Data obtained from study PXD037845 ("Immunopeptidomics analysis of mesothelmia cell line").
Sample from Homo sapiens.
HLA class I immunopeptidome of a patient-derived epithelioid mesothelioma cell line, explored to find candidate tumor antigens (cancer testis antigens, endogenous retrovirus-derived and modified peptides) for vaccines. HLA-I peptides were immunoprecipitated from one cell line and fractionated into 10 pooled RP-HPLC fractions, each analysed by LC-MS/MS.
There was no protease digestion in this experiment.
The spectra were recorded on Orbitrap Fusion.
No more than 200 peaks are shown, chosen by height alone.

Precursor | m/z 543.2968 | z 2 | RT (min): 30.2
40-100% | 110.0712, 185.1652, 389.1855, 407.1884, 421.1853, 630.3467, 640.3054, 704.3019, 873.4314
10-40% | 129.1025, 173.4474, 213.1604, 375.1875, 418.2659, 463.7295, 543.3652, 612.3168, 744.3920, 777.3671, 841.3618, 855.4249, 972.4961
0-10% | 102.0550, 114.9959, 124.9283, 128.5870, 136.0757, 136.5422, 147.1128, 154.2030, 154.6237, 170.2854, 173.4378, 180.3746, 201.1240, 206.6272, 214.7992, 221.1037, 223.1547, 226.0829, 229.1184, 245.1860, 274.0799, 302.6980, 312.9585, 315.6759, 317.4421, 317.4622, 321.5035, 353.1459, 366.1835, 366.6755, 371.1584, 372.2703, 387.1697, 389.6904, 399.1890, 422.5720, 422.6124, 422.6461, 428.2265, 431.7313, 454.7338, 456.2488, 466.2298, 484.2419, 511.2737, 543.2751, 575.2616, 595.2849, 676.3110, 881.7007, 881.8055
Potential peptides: {"IVENPDGTLK": "99%"}
Modifications: none; Precursor error: +2.4 ppm; Share of listed intensity explained: 37%; Cleavages seen: 6 of 9; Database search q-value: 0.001; Protein match: Triple functional domain protein (TRIO, O75962); Neutral mass: 1084.579 Da
Assignments:
m/z 102.06: immonium E
m/z 129.10: y1-H2O
m/z 147.11: y1
m/z 185.17: a2
m/z 213.16: b2
m/z 315.68: y6++
m/z 371.16: int PDGT
m/z 418.27: y4
m/z 456.25: b4
m/z 484.24: int PDGTL
m/z 630.35: y6
m/z 744.39: y7
m/z 855.42: y8-H2O
m/z 873.43: y8
m/z 972.50: y9